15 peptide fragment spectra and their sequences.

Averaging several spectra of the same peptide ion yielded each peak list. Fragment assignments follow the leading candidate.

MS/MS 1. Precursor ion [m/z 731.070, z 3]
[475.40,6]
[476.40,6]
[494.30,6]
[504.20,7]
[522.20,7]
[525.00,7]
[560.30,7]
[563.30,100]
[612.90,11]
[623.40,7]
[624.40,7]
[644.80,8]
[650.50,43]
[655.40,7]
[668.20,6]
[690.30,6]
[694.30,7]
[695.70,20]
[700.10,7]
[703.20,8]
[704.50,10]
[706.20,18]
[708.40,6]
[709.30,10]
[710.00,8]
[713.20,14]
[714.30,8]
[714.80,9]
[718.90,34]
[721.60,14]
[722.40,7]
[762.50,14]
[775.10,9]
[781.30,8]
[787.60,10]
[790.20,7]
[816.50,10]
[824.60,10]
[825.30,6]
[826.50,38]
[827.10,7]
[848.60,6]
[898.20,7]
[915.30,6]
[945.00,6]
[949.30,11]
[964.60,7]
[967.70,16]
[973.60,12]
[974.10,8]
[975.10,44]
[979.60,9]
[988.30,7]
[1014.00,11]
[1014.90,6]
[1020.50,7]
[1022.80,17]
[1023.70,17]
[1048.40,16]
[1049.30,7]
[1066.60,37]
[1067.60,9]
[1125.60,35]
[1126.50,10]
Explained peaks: 560.30 -> y5, 787.60 -> y7, 1125.60 -> y10, 563.30 -> y10(2+), 612.90 -> y11(2+), 706.20 -> y13(2+), 762.50 -> y14(2+), 826.50 -> y15(2+), 975.10 -> y18(2+), 967.70 -> b9, 1066.60 -> b10, 816.50 -> b15(2+), 973.60 -> b18(2+), 650.50 -> b6-H2O, 1067.60 -> b10 isotope, 1126.50 -> y10 isotope
Call: ELPSIQIDAVPIQNLENAVK (confidence 90%)
Theoretical neutral mass: 2190.1896 Da
Protein: Uncharacterized protein P11E10.01 (SPAP11E10.01, Q9HDZ0)
Position in protein: 180-199

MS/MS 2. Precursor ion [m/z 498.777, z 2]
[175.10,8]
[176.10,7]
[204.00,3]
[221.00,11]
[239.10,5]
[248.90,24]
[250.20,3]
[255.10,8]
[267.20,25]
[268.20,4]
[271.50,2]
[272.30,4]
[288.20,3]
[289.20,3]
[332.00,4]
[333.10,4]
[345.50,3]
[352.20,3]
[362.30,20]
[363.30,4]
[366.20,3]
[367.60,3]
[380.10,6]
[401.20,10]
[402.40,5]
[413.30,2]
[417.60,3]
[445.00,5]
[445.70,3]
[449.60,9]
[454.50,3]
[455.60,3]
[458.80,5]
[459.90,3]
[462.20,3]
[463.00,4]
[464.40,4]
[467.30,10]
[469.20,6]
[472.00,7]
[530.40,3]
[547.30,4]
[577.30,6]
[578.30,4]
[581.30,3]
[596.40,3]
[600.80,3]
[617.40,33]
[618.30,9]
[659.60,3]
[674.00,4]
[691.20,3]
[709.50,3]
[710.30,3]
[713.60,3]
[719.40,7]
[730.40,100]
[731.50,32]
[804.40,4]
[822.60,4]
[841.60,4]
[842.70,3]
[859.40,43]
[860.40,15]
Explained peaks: 175.10 -> y1, 288.20 -> y2, 401.20 -> y3, 530.40 -> y4, 617.40 -> y5, 730.40 -> y6, 859.40 -> y7, 267.20 -> b2, 380.10 -> b3, 467.30 -> b4, 248.90 -> b2-H2O, 362.30 -> b3-H2O, 804.40 -> b7-H2O, 239.10 -> a2, 352.20 -> a3, 363.30 -> b3-H2O isotope, 618.30 -> y5 isotope, 731.50 -> y6 isotope, 860.40 -> y7 isotope
Call: HELSELLR (confidence 99%)
Theoretical neutral mass: 995.5400 Da
Protein: Uncharacterized transporter C323.07c (SPAC323.07c, Q9UT92)
Position in protein: 89-96

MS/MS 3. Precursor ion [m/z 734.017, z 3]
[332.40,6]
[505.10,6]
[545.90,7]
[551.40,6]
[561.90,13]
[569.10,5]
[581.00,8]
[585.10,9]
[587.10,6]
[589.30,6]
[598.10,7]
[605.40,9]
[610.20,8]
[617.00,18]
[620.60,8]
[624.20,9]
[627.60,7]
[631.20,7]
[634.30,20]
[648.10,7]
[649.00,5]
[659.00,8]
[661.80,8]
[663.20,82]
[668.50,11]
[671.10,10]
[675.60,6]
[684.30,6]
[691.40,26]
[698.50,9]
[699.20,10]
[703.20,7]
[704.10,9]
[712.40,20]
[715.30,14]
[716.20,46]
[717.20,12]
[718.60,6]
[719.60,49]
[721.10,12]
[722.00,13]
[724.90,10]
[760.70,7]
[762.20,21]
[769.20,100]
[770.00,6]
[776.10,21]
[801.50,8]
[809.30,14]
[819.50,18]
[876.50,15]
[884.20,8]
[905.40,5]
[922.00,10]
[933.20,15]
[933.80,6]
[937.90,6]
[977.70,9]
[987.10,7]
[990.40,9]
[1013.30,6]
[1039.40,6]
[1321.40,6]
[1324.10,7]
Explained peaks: 663.20 -> y5, 876.50 -> y7, 1039.40 -> y8, 634.30 -> y10(2+), 691.40 -> y11(2+), 776.10 -> y13(2+), 884.20 -> y15(2+), 933.80 -> y16(2+), 933.20 -> b9, 581.00 -> b11(2+), 769.20 -> b14(2+), 631.20 -> b6-H2O, 719.60 -> y12(2+) or b13(2+), 762.20 -> y6 or b7, 819.50 -> b8 or y14(2+)
Call: AVYVESIGNPMYNVPDFER (confidence 99%)
Theoretical neutral mass: 2199.0307 Da
Protein: Homocysteine synthase (met17, O13326)
Position in protein: 151-169

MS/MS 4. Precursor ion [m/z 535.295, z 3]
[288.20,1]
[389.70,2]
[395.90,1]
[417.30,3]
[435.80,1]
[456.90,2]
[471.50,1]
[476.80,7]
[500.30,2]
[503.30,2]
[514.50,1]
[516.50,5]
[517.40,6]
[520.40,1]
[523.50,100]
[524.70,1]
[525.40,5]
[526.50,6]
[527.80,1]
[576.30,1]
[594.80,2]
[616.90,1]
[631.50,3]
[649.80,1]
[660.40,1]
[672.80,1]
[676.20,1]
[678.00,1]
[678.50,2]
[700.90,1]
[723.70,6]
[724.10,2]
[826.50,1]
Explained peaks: 417.30 -> y3, 516.50 -> y4, 631.50 -> y5, 723.70 -> y12(2+)
Call: ASTLKPLDFDVELR (confidence 90%)
Theoretical neutral mass: 1602.8617 Da
Protein: Uncharacterized NOC2 family protein C1142.04 (SPAC1142.04, Q9P7G0)
Position in protein: 526-539

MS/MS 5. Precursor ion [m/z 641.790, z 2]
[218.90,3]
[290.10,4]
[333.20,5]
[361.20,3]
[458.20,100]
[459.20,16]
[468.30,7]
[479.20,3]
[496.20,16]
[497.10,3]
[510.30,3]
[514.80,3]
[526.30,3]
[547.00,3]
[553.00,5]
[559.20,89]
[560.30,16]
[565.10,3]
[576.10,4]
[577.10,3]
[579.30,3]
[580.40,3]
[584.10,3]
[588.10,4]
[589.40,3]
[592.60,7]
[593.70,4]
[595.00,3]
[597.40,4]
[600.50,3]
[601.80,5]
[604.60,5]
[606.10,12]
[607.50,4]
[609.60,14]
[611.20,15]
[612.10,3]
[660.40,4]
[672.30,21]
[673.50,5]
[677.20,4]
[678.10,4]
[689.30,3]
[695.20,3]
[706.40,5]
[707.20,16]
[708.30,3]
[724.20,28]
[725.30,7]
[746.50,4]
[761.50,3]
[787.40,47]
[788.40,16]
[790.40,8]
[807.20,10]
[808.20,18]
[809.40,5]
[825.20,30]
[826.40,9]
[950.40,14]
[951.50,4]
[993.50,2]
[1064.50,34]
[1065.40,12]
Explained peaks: 290.10 -> y2, 361.20 -> y3, 458.20 -> y4, 559.20 -> y5, 672.30 -> y6, 787.40 -> y7, 950.40 -> y8, 1064.50 -> y9, 606.10 -> y10(2+), 333.20 -> b3, 496.20 -> b4, 611.20 -> b5, 724.20 -> b6, 825.20 -> b7, 993.50 -> b9, 479.20 -> b4-NH3, 707.20 -> b6-NH3, 807.20 -> b7-H2O, 808.20 -> b7-NH3, 459.20 -> y4 isotope, 497.10 -> b4 isotope, 560.30 -> y5 isotope, 612.10 -> b5 isotope, 708.30 -> b6-NH3 isotope, 725.30 -> b6 isotope, 788.40 -> y7 isotope, 951.50 -> y8 isotope, 1065.40 -> y9 isotope
Call: AM(+15.99)NYDITPADR (confidence 99%)
Theoretical neutral mass: 1281.5660 Da
Protein: Ubiquitin-activating enzyme E1 1 (ptr3, O94609)
Position in protein: 831-841

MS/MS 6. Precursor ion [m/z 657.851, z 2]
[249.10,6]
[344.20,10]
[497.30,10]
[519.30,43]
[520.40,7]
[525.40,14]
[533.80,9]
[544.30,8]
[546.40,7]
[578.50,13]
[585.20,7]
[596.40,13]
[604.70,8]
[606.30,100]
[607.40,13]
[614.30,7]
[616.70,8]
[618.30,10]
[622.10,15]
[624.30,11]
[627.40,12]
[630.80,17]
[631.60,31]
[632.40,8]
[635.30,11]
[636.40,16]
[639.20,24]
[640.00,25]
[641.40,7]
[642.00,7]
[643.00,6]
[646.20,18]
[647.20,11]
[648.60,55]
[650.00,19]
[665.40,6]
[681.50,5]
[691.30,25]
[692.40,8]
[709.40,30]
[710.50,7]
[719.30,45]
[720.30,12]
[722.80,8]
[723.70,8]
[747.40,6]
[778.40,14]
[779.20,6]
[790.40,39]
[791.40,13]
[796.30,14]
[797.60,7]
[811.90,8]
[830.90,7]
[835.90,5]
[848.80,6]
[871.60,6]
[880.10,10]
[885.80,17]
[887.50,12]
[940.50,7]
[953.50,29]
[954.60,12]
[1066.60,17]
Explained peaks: 519.30 -> y5, 606.30 -> y6, 719.30 -> y7, 790.40 -> y8, 953.50 -> y9, 1066.60 -> y10, 533.80 -> y10(2+), 249.10 -> b2, 525.40 -> b4, 596.40 -> b5, 709.40 -> b6, 796.30 -> b7, 344.20 -> b3-H2O, 691.30 -> b6-H2O, 778.40 -> b7-H2O, 497.30 -> a4, 681.50 -> a6, 648.60 -> parent-H2O(2+), 520.40 -> y5 isotope, 607.40 -> y6 isotope, 692.40 -> b6-H2O isotope, 710.50 -> b6 isotope, 720.30 -> y7 isotope, 791.40 -> y8 isotope, 954.60 -> y9 isotope
Call: FTLYALSPSTSK (confidence 99%)
Theoretical neutral mass: 1313.6867 Da
Protein: U3 small nucleolar RNA-associated protein 17 (utp17, O13878)
Position in protein: 150-161

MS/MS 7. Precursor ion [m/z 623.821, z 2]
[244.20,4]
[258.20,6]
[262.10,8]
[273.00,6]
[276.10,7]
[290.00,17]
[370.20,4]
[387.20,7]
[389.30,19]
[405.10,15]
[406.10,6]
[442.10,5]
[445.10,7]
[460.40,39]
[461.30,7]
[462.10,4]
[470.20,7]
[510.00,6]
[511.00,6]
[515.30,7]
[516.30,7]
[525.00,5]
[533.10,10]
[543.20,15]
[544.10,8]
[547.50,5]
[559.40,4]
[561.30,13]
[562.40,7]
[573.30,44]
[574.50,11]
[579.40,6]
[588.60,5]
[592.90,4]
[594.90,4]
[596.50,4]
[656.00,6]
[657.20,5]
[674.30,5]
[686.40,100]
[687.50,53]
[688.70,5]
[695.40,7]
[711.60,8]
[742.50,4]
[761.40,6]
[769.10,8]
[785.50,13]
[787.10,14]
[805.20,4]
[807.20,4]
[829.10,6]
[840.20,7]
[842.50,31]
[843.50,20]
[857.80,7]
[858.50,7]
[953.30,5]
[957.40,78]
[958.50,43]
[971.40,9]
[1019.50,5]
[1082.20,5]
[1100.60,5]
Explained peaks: 276.10 -> y2, 389.30 -> y3, 460.40 -> y4, 573.30 -> y5, 686.40 -> y6, 785.50 -> y7, 842.50 -> y8, 957.40 -> y9, 290.00 -> b2, 405.10 -> b3, 462.10 -> b4, 561.30 -> b5, 674.30 -> b6, 858.50 -> b8, 971.40 -> b9, 1100.60 -> b10, 258.20 -> y2-H2O, 387.20 -> b3-H2O, 543.20 -> b5-H2O, 262.10 -> a2, 533.10 -> a5, 461.30 -> y4 isotope, 687.50 -> y6 isotope, 843.50 -> y8 isotope, 958.50 -> y9 isotope
Call: C(+57.02)EDGVILALEK (confidence 99%)
Theoretical neutral mass: 1245.6275 Da
Protein: Probable proteasome subunit alpha type-7 (pre10, O59770)
Position in protein: 41-51

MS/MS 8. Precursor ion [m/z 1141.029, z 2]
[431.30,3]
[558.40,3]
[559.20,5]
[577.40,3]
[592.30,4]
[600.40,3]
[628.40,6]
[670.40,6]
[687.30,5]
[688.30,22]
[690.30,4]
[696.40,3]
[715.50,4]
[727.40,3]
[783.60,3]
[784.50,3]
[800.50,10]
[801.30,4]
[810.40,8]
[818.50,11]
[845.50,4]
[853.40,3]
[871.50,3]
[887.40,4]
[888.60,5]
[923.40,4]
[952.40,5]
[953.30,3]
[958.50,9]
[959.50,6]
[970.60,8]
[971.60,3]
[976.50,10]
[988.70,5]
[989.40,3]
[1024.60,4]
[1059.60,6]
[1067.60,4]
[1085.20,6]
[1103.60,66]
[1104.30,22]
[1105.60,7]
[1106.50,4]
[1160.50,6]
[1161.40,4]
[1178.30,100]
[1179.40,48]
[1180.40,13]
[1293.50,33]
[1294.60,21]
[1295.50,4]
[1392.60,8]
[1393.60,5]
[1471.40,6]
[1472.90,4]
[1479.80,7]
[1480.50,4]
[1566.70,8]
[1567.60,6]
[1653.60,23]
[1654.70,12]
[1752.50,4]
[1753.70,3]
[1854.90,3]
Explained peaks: 696.40 -> y6, 810.40 -> y7, 923.40 -> y8, 1024.60 -> y9, 1178.30 -> y11, 1293.50 -> y12, 1392.60 -> y13, 1479.80 -> y14, 1566.70 -> y15, 1653.60 -> y16, 1105.60 -> y22(2+), 628.40 -> b7, 715.50 -> b8, 1103.60 -> b12, 1160.50 -> y11-H2O, 818.50 -> y16-H2O(2+), 871.50 -> b10-H2O, 970.60 -> b11-H2O, 600.40 -> a7, 687.30 -> a8, 688.30 -> y13-H2O(2+) or y13-NH3(2+), 971.60 -> b11-H2O isotope, 1179.40 -> y11 isotope, 1294.60 -> y12 isotope, 1393.60 -> y13 isotope, 1654.70 -> y16 isotope
Call: APASTTVSSSVDPGTINEDSSMK (confidence 99%)
Theoretical neutral mass: 2280.0427 Da
Protein: RNA polymerase II degradation factor 1 (def1, O43024)
Position in protein: 210-232

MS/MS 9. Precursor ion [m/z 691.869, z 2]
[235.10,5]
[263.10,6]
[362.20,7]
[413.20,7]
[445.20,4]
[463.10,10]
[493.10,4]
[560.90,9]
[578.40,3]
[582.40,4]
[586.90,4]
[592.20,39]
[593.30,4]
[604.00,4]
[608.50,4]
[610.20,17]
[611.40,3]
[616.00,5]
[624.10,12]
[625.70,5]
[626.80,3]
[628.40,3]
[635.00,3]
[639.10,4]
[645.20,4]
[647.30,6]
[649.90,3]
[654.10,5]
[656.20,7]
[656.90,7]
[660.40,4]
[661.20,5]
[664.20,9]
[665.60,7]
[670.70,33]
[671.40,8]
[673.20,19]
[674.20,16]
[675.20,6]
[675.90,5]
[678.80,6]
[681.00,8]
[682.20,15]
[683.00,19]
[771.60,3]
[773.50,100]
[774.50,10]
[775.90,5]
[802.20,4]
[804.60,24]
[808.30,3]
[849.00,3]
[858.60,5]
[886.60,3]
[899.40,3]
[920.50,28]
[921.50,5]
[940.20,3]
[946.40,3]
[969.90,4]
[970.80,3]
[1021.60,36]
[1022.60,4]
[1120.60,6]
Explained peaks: 773.50 -> y7, 920.50 -> y8, 1021.60 -> y9, 1120.60 -> y10, 560.90 -> y10(2+), 263.10 -> b2, 362.20 -> b3, 463.10 -> b4, 610.20 -> b5, 808.30 -> b7, 445.20 -> b4-H2O, 592.20 -> b5-H2O, 235.10 -> a2, 683.00 -> parent-H2O(2+), 774.50 -> y7 isotope, 921.50 -> y8 isotope, 1022.60 -> y9 isotope
Call: DFVTFPTSSLLR (confidence 99%)
Theoretical neutral mass: 1381.7242 Da
Protein: Tuberous sclerosis 2 protein homolog (tsc2, Q9UUG9)
Position in protein: 684-695

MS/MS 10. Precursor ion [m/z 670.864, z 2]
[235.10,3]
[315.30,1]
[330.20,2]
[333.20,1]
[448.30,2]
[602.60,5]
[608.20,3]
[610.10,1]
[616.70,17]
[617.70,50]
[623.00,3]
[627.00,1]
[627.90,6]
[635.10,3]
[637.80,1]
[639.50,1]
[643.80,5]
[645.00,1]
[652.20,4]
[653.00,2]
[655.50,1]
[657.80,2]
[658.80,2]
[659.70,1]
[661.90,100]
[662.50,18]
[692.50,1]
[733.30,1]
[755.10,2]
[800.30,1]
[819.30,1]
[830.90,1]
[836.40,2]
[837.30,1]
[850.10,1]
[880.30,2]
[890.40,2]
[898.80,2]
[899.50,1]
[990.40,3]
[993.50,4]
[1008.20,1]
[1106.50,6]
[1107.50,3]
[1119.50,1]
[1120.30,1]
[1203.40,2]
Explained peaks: 880.30 -> y8, 993.50 -> y9, 1106.50 -> y10, 1203.40 -> y11, 602.60 -> y11(2+), 235.10 -> b2, 608.20 -> b5, 990.40 -> b9-H2O, 661.90 -> parent-H2O(2+), 1107.50 -> y10 isotope
Call: HPILFALTDEGK (confidence 99%)
Theoretical neutral mass: 1339.7136 Da
Protein: Protein cft1 (cft1, O74733)
Position in protein: 797-808

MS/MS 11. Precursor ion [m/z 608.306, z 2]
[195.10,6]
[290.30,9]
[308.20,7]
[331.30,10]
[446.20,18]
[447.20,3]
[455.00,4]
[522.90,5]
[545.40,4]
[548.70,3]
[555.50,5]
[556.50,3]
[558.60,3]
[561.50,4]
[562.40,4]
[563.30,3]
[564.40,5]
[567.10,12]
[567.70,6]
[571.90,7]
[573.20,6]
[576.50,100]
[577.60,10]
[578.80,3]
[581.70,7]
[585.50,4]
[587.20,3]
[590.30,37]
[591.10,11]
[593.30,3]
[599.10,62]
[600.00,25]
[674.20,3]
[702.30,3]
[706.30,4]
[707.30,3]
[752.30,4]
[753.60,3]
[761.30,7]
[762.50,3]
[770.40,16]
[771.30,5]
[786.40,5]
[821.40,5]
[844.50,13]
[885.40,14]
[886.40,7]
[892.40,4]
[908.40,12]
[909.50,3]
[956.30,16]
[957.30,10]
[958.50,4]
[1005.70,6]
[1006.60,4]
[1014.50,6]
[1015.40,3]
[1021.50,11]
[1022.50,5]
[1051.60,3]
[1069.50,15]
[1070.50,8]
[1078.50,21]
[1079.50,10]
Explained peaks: 331.30 -> y3, 446.20 -> y4, 761.30 -> y7, 908.40 -> y8, 1021.50 -> y9, 1078.50 -> y10, 195.10 -> b2, 308.20 -> b3, 770.40 -> b7, 885.40 -> b8, 956.30 -> b9, 1069.50 -> b10, 752.30 -> b7-H2O, 599.10 -> parent-H2O(2+), 447.20 -> y4 isotope, 771.30 -> b7 isotope, 886.40 -> b8 isotope, 909.50 -> y8 isotope, 957.30 -> b9 isotope, 1022.50 -> y9 isotope, 1070.50 -> b10 isotope, 1079.50 -> y10 isotope
Call: HGIM(+15.99)SIDDAIK (confidence 99%)
Theoretical neutral mass: 1214.5965 Da
Protein: Small ribosomal subunit protein uS8m (mrps8, O74956)
Position in protein: 130-140

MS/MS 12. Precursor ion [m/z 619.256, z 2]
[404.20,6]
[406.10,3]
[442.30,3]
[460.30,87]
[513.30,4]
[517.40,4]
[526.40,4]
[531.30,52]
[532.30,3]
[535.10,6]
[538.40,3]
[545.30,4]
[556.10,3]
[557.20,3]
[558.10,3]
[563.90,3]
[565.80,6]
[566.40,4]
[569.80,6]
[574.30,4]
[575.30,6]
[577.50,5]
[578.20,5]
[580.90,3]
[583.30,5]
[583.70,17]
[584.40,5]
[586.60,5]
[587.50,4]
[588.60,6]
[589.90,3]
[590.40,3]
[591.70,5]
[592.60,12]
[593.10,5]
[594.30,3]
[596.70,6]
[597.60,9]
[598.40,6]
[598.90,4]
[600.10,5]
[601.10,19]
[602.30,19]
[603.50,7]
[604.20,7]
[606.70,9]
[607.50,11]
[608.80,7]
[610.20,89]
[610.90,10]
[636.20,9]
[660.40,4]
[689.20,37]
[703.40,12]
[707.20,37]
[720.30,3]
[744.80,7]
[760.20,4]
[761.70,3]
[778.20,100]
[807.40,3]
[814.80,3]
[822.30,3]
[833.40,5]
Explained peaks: 460.30 -> y4, 531.30 -> y5, 602.30 -> y6, 703.40 -> y7, 406.10 -> b3, 535.10 -> b4, 636.20 -> b5, 707.20 -> b6, 778.20 -> b7, 513.30 -> y5-H2O, 689.20 -> b6-H2O, 610.20 -> parent-H2O(2+), 532.30 -> y5 isotope
Call: C(+39.99)FDETAAPSEK (confidence 99%)
Theoretical neutral mass: 1236.4969 Da
Protein: Upstream activation factor subunit spp27 (spp27, O74503)
Position in protein: 51-61

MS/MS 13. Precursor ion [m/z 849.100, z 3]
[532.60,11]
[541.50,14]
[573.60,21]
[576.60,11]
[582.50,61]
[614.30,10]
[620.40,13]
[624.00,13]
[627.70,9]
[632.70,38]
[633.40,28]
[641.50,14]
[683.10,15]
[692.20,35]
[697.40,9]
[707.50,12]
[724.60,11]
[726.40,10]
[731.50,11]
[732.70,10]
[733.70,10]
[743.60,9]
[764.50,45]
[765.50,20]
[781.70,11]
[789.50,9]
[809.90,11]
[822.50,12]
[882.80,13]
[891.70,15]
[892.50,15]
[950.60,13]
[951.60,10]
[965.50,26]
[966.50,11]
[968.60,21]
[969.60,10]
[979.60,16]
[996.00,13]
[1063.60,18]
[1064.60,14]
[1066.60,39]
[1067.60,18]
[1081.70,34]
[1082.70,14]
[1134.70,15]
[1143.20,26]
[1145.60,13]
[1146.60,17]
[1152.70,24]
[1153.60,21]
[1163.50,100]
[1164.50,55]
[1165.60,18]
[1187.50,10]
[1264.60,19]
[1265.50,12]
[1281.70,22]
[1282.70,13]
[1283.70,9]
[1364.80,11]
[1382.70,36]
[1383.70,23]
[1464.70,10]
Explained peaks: 620.40 -> y6, 707.50 -> y7, 764.50 -> y8, 965.50 -> y10, 1066.60 -> y11, 1163.50 -> y12, 582.50 -> y12(2+), 632.70 -> y13(2+), 697.40 -> y14(2+), 1464.70 -> y15, 789.50 -> y16(2+), 996.00 -> y19(2+), 968.60 -> b8, 1081.70 -> b9, 541.50 -> b9(2+), 1152.70 -> b10, 1281.70 -> b11, 641.50 -> b11(2+), 1382.70 -> b12, 692.20 -> b12(2+), 891.70 -> b16(2+), 1146.60 -> y12-NH3, 822.50 -> b7-H2O, 950.60 -> b8-H2O, 1063.60 -> b9-H2O, 1134.70 -> b10-H2O, 1364.80 -> b12-H2O, 683.10 -> b12-H2O(2+), 731.50 -> b13-H2O(2+), 1264.60 -> y13 or b11-NH3, 765.50 -> y8 isotope, 951.60 -> b8-H2O isotope, 966.50 -> y10 isotope, 969.60 -> b8 isotope, 1067.60 -> y11 isotope, 1082.70 -> b9 isotope, 1153.60 -> b10 isotope, 1164.50 -> y12 isotope, 1282.70 -> b11 isotope, 1383.70 -> b12 isotope
Call: ELEALRQQLAETPTNSGSSSALSR (confidence 90%)
Theoretical neutral mass: 2544.2780 Da
Protein: Glycerophosphocholine acyltransferase 1 (gpc1, O94673)
Position in protein: 380-403

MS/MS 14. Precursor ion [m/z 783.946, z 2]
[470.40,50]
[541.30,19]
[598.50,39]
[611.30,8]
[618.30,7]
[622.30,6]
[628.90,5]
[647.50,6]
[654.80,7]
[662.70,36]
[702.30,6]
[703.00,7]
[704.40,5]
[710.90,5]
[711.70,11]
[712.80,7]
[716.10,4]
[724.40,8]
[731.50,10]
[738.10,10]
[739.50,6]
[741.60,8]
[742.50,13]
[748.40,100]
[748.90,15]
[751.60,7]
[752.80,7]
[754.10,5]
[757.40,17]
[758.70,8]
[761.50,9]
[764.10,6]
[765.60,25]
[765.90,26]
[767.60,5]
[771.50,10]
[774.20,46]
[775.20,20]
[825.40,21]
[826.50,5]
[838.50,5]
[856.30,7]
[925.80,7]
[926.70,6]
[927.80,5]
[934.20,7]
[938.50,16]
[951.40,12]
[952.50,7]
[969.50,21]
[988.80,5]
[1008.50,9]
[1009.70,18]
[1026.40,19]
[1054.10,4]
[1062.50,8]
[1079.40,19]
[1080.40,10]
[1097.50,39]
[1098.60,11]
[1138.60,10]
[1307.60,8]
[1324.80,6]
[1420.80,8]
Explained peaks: 470.40 -> y4, 541.30 -> y5, 598.50 -> y6, 711.70 -> y7, 825.40 -> y8, 938.50 -> y9, 1009.70 -> y10, 1138.60 -> y11, 748.40 -> y16(2+), 742.50 -> b9, 856.30 -> b10, 969.50 -> b11, 1026.40 -> b12, 1097.50 -> b13, 1307.60 -> b15, 1420.80 -> b16, 611.30 -> b8-H2O, 724.40 -> b9-H2O, 838.50 -> b10-H2O, 951.40 -> b11-H2O, 1008.50 -> b12-H2O, 1079.40 -> b13-H2O, 826.50 -> y8 isotope, 1080.40 -> b13-H2O isotope, 1098.60 -> b13 isotope
Call: AAAGGTEALNIGAPIIK (confidence 99%)
Theoretical neutral mass: 1565.8777 Da
Protein: Sister chromatid cohesion protein pds5 (pds5, Q9HFF5)
Position in protein: 832-848

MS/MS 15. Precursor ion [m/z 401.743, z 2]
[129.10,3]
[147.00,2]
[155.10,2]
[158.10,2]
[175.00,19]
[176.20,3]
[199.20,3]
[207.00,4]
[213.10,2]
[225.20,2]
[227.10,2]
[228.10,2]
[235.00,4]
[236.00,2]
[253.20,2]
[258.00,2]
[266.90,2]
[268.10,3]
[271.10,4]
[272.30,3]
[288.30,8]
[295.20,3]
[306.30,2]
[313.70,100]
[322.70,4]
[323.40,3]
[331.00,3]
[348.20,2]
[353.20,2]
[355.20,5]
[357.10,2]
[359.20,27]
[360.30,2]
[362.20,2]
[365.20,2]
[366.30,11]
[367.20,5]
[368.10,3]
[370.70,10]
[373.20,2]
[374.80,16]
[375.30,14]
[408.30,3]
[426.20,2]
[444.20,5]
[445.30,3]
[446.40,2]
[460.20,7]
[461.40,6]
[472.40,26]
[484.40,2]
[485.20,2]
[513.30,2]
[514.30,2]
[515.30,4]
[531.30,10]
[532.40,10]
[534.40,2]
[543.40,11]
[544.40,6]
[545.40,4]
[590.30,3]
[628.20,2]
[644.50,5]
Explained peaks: 175.00 -> y1, 288.30 -> y2, 359.20 -> y3, 472.40 -> y4, 543.40 -> y5, 644.50 -> y6, 444.20 -> b5, 515.30 -> b6, 158.10 -> y1-NH3, 313.70 -> y6-H2O(2+), 426.20 -> b5-H2O, 360.30 -> y3 isotope
Call: GTTAIALR (confidence 99%)
Theoretical neutral mass: 801.4709 Da
Protein: Probable proteasome subunit alpha type-4 (pre6, Q10329)
Position in protein: 30-37

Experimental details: The sample was prepared from Schizosaccharomyces pombe. Ions fragmented via CID. Fragment tolerance: 0.5 m/z.